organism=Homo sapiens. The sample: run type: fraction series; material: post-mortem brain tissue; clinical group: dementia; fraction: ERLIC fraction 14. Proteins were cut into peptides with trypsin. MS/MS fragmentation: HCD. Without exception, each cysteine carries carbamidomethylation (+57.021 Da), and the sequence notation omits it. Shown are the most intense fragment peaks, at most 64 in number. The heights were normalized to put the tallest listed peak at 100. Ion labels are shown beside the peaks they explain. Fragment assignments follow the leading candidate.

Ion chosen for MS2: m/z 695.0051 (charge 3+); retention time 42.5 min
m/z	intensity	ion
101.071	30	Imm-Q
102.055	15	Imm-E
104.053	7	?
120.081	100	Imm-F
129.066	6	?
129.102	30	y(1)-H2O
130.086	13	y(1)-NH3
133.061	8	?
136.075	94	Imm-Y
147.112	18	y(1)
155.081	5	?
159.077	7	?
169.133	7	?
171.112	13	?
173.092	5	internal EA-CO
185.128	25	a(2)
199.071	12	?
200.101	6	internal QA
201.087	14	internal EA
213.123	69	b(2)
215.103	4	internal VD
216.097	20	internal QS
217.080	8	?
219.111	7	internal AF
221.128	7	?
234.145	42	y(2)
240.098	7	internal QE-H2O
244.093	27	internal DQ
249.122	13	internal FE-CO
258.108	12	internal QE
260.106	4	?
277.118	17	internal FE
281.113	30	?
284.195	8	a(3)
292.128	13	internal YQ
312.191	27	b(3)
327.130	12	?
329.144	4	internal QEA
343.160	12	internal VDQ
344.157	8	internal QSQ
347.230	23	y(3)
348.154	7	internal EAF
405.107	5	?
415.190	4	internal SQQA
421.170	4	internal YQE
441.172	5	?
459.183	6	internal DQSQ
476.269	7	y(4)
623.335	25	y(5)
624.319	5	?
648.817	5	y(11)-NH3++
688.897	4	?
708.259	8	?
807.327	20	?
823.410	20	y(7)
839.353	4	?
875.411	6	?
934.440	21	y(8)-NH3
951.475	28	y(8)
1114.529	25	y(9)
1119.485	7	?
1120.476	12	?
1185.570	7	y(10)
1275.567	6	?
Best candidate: [Acetyl]-GIVDQSQQAYQEAFEISK (99%)
Formula: C91H139N23O33 | Error: +1.4 ppm | Bond coverage: 11 of 17 | Neutral mass: 2081.993 Da | Order taken from the database: G1-I2, D4-Q8, E12-A13